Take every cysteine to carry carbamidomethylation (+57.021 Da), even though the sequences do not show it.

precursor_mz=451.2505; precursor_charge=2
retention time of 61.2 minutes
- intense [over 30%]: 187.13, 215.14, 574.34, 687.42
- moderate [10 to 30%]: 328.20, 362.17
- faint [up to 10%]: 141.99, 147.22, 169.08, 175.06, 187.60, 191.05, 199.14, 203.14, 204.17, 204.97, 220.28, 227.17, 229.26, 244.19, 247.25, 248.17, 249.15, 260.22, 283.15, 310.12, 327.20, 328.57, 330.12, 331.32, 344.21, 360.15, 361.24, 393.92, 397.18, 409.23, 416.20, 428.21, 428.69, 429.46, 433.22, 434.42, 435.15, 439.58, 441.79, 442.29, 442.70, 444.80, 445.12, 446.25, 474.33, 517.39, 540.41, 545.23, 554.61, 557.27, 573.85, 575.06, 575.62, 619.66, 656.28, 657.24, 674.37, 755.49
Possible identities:
- DVLGADALK - firm
PTMs: none; Monoisotopic mass: 900.4916 Da; Mass error: -5.8 ppm; Intensity explained: 69%; Source protein: PH domain-containing protein (AB1Y20_013405, A0AB34IIZ9); Residues: 308-316; Organism: Prymnesium parvum; Order taken from the database: D1-V2, D6-L8
Assignments: 187.13 [a(2)]; 215.14 [b(2)]; 328.20 [b(3)]; 344.21 [y(7)(2+)]; 442.29 [precursor-H2O(2+)]; 446.25 [y(4)]; 517.39 [y(5)]; 574.34 [y(6)]; 687.42 [y(7)]; 755.49 [b(8)]

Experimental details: The material is from Prymnesium parvum. The sample: strain: 12B1; material: lyophilized cell pellet; extract: tryptic peptides (urea/SDS lysate). The protease here was trypsin. Measured on Orbitrap Fusion (CID). MS2 resolution: low (0.5 m/z tolerance).